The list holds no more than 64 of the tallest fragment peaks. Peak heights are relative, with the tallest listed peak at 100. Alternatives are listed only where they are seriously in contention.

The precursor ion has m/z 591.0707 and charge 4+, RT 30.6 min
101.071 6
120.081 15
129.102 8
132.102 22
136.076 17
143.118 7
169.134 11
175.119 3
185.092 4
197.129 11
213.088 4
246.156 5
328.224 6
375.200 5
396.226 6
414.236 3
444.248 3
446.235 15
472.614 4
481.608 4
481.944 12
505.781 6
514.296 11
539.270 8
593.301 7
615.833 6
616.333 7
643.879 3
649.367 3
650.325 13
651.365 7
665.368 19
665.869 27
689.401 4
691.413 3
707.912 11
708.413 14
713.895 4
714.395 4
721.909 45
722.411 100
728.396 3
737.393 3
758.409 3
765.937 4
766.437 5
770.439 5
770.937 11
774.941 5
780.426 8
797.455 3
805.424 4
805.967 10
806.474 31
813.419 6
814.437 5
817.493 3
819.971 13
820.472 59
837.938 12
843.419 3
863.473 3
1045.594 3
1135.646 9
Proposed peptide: EGKVPLQTLRTPIDYGFAEAR (strong, 90%)
Modifications: none | Theoretical neutral mass: 2360.2488 Da | Error: +2.1 ppm | Explained intensity: 16% | Bonds covered: 9 of 20 | Protein's organism: Akkermansia muciniphila | Order not shown by the fragments: E1-V4, P5-Q7, T8-D14
Ion assignments:
101.07	imm(Q)
120.08	imm(F)
136.08	imm(Y)
175.12	y1
246.16	y2
375.20	y3
396.23	b4-H2O
414.24	b4
446.24	y4
593.30	y5
650.33	y6
765.94	b14-H2O(2+)
766.44	b14-NH3(2+)
774.94	b14(2+)
805.42	y14(2+)

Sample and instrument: Sample: Akkermansia muciniphila ATCC BAA-835. The sample: strain: MucT (ATCC BAA-835); material: cells; medium: basal medium; treatment: vehicle control; time: 21 h. Digestion of the proteins employed trypsin. The peptide ions were fragmented by HCD; the mass spectrometer was Orbitrap Exploris 480.